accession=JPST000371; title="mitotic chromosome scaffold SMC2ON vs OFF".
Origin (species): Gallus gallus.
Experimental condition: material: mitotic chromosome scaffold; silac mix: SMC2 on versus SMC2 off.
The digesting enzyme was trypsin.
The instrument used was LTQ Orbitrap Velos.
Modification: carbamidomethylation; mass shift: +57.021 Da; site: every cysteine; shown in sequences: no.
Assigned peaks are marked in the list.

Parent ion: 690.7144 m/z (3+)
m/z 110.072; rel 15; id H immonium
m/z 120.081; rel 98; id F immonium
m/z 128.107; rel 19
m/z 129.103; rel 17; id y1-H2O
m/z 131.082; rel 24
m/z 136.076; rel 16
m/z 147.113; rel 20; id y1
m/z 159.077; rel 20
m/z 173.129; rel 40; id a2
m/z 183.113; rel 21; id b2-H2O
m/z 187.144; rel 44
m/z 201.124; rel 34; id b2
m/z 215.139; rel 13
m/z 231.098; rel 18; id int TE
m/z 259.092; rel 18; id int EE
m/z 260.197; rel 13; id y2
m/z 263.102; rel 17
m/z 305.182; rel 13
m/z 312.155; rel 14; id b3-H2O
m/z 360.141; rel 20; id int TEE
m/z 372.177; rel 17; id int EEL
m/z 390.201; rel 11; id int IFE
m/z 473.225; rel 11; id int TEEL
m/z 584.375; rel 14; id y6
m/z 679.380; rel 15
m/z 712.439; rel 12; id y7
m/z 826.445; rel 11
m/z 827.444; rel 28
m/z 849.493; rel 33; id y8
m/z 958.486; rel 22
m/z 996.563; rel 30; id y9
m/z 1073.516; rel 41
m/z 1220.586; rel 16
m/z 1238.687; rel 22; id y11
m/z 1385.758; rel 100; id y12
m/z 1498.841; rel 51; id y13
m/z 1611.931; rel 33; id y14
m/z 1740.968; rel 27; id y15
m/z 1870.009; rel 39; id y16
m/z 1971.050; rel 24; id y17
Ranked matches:
#1 VTEELIFELFHQAGPVIK (prob. 99%)
Elemental formula: C98H152N22O27; Monoisotopic mass: 2069.1197 Da; Matched intensity: 72%; Cleavages seen: 13 of 17; Measured neutral mass: 2069.121 Da; Order not shown by the fragments: E8-L9, A13-V16